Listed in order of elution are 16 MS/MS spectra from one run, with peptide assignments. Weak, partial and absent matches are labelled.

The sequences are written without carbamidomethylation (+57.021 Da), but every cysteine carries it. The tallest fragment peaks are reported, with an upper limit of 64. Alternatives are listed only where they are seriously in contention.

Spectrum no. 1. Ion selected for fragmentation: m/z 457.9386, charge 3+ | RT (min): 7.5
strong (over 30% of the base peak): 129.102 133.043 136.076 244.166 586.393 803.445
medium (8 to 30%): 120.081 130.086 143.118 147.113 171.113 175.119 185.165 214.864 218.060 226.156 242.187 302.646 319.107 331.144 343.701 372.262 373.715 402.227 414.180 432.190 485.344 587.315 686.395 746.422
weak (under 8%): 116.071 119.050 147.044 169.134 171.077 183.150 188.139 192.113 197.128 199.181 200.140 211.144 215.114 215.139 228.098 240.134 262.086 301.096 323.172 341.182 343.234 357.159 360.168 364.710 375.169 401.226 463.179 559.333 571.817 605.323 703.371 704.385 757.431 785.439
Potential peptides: no confident match

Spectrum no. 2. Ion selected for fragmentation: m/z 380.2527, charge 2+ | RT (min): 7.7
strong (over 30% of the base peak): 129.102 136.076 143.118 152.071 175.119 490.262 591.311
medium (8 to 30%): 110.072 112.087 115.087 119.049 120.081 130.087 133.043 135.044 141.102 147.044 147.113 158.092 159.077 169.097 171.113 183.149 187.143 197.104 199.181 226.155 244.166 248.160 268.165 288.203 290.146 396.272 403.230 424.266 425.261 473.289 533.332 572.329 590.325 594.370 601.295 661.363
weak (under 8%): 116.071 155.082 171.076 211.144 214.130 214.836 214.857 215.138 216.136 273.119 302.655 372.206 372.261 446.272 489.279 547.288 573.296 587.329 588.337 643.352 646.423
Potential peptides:
1) IIATITK (more likely than not)
Assignments: 129.102 (y1-H2O), 199.181 (a2), 533.332 (y5), 147.113 (y1), 248.160 (y2), 130.087 (y1-NH3), 646.423 (y6)

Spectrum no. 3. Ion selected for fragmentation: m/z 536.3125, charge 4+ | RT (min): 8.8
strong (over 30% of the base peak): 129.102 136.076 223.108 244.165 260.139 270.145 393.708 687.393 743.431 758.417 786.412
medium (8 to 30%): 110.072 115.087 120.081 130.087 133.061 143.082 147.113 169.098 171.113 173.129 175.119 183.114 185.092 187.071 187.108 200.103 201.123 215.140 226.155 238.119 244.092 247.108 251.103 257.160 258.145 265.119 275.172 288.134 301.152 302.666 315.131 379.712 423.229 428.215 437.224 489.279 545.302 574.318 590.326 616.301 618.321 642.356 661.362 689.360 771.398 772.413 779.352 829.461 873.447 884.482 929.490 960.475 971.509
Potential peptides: none found

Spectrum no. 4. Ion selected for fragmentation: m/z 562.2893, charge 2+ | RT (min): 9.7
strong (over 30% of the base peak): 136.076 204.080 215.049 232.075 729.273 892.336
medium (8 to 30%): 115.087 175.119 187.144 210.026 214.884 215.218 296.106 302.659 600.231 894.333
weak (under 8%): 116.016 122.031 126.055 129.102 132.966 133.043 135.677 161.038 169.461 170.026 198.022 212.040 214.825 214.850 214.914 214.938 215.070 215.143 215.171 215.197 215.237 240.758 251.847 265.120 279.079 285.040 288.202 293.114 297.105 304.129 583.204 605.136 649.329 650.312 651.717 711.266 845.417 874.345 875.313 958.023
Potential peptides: no confident match

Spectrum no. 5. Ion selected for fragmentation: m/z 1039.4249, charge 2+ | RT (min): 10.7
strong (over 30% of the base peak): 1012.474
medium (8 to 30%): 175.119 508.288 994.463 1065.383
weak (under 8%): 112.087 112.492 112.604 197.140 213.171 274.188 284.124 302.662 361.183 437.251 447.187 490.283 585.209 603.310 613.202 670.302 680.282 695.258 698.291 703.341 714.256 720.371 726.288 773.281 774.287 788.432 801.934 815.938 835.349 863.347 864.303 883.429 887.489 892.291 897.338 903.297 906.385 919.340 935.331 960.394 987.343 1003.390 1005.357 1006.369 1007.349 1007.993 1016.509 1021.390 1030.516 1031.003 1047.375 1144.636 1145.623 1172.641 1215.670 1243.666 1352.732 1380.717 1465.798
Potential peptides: unidentified

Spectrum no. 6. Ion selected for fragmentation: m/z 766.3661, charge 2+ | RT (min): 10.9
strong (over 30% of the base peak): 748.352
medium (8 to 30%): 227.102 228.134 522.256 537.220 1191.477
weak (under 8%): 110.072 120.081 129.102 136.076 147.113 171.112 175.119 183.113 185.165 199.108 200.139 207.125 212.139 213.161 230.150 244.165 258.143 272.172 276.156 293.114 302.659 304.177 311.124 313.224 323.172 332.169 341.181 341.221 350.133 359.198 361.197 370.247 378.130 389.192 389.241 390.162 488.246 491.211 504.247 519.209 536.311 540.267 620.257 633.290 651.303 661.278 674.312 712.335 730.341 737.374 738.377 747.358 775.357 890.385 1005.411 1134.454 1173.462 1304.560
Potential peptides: unknown

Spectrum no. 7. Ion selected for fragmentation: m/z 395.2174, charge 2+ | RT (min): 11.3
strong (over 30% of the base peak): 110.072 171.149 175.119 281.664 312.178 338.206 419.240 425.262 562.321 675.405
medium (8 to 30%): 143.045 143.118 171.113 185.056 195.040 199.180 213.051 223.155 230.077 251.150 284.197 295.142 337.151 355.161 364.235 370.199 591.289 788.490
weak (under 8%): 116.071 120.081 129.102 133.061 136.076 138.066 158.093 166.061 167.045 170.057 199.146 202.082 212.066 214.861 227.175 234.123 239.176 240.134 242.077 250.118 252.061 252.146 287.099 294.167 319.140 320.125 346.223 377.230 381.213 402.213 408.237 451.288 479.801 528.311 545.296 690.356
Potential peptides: not identified

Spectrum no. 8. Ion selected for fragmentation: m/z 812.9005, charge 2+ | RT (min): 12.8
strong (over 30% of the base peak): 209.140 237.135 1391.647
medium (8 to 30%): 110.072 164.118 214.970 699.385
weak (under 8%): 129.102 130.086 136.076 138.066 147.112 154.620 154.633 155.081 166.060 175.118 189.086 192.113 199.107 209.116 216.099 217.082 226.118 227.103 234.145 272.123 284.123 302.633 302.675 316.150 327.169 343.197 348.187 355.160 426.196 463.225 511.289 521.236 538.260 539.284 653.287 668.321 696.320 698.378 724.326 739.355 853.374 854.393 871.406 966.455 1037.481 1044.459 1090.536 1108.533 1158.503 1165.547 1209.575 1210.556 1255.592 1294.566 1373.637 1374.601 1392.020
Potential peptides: no confident match

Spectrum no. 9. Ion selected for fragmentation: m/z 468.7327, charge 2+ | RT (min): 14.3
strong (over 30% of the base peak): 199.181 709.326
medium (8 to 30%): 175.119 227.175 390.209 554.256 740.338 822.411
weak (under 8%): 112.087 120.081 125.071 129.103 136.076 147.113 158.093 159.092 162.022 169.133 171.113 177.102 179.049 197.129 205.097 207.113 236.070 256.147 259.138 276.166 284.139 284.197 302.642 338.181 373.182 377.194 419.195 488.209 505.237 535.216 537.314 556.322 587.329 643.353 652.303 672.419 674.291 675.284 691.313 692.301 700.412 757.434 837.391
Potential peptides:
1) VPWSEYR (more likely than not)
Assignments: 740.338 (y5), 175.119 (y1), 554.256 (y4), 419.195 (y6++), 338.181 (y2), 837.391 (y6), 136.076 (immonium Y), 158.093 (y1-NH3), 159.092 (immonium W), 169.133 (a2), 197.129 (b2), 112.087 (immonium R-NH3)
Likely co-fragmented peptide: IIGFDNTR, 2+, precursor 468.25. Ions: 227.175 (b2), 276.166 (y2), 284.197 (b3), 390.209 (y3), 505.237 (y4), 652.303 (y5), 709.326 (y6), 822.411 (y7)

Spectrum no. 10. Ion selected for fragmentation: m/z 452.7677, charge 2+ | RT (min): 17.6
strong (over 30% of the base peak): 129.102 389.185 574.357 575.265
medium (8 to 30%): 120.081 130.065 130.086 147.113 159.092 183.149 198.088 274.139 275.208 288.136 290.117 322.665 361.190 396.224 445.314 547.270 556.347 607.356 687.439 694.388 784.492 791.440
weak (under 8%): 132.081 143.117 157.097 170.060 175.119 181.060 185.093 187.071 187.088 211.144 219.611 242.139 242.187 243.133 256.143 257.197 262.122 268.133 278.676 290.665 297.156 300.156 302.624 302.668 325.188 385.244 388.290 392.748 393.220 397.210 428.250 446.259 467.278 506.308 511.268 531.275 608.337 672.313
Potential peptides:
1) IPSTIFAR (highly likely)
Modified residues: none; Error: +3.4 ppm; Share of listed intensity explained: 12%; Stretches of unproven order: I5-A7
Assignments: 694.388 (y6), 183.149 (a2), 607.356 (y5), 791.440 (y7), 396.224 (y7++), 120.081 (immonium F), 211.144 (b2), 506.308 (y4), 175.119 (y1)

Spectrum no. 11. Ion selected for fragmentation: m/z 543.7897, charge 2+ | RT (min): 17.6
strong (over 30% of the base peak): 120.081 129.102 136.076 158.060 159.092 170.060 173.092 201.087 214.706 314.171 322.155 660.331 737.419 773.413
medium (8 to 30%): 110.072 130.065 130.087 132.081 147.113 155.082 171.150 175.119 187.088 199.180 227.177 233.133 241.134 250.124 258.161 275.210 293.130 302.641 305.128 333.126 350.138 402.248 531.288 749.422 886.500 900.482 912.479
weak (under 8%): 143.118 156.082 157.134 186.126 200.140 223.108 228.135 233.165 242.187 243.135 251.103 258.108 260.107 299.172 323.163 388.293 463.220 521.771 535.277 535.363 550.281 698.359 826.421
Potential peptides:
1) AELIEELNR (highly likely)
Modified residues: none; Error: -6.3 ppm; Share of listed intensity explained: 29%; Stretches of unproven order: A1-E2, L7-N8
Assignments: 201.087 (b2), 660.331 (y5), 173.092 (a2), 322.155 (y5-NH3++), 773.413 (y6), 314.171 (b3), 886.500 (y7), 531.288 (y4), 175.119 (y1), 402.248 (y3), 535.277 (prec-NH3++)

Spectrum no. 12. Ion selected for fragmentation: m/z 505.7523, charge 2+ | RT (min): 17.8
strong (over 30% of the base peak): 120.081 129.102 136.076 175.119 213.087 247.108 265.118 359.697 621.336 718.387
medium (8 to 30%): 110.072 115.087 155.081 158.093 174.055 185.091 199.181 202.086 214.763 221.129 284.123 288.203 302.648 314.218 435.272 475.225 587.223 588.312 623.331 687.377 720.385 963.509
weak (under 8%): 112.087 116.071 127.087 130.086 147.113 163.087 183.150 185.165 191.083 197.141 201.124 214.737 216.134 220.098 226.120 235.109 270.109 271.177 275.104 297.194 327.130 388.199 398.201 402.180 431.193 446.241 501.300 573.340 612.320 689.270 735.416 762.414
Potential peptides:
1) EYPDAFIR (more likely than not)
Assignments: 265.118 (a2), 718.387 (y6), 621.336 (y5), 136.076 (immonium Y), 359.697 (y6++), 175.119 (y1), 213.087 (int. PD), 120.081 (immonium F), 288.203 (y2), 185.091 (int. PD-CO), 435.272 (y3), 284.123 (int. PDA), 158.093 (y1-NH3), 275.104 (b2-H2O), 431.193 (int. PDAF), 271.177 (y2-NH3), 112.087 (immonium R-NH3)

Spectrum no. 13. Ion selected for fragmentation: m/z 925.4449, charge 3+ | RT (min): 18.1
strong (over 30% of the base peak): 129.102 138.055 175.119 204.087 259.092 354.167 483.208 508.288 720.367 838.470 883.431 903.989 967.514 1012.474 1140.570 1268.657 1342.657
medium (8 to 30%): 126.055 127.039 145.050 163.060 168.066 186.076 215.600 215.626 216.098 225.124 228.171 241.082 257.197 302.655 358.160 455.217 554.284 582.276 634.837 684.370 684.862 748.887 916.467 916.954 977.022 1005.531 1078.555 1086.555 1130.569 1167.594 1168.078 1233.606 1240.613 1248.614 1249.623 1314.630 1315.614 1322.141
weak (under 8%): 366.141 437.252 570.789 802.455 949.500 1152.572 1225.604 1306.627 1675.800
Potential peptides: no confident match

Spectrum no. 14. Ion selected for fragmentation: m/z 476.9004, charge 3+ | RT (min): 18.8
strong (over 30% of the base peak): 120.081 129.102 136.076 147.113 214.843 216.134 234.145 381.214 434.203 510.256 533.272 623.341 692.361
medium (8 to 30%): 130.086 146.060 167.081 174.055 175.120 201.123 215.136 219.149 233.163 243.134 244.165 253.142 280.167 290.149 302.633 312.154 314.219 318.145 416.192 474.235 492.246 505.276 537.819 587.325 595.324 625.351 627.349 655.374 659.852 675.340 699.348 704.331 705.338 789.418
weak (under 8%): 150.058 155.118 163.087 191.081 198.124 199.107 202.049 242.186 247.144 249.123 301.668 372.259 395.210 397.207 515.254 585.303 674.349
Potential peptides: no reliable match

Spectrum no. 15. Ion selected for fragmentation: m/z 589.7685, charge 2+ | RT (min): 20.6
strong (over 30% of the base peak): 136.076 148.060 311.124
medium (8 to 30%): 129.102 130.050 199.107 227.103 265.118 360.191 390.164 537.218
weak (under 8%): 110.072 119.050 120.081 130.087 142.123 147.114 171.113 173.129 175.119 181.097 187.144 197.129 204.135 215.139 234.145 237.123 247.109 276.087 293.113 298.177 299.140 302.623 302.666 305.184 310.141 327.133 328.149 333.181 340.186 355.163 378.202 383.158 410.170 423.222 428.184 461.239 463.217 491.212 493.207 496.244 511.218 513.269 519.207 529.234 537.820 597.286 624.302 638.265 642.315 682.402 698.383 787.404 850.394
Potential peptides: no confident match

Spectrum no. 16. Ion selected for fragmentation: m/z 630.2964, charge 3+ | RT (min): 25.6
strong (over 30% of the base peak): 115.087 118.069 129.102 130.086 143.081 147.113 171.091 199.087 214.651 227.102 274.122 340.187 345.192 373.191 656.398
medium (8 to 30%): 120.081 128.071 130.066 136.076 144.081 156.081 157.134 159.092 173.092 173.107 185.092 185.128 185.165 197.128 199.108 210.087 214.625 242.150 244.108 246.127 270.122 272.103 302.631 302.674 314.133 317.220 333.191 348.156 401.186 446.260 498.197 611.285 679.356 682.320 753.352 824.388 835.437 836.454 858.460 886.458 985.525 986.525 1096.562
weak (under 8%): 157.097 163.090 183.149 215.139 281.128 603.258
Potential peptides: no peptide assigned

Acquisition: Biological source: Brachypodium distachyon. Co-IP eluates run briefly on 12.5% SDS-PAGE, excised as single band, reduced, alkylated, in-gel trypsin digested; nanoLC on C18 PepMap 25 cm, 30 min gradient; Q Exactive HF-X top-15 DDA with HCD. Sample details: material: leaf; health: healthy; extract: co-immunoprecipitation eluate, in-gel trypsin digest. Digestion enzyme: trypsin. Spectra were acquired by HCD fragmentation.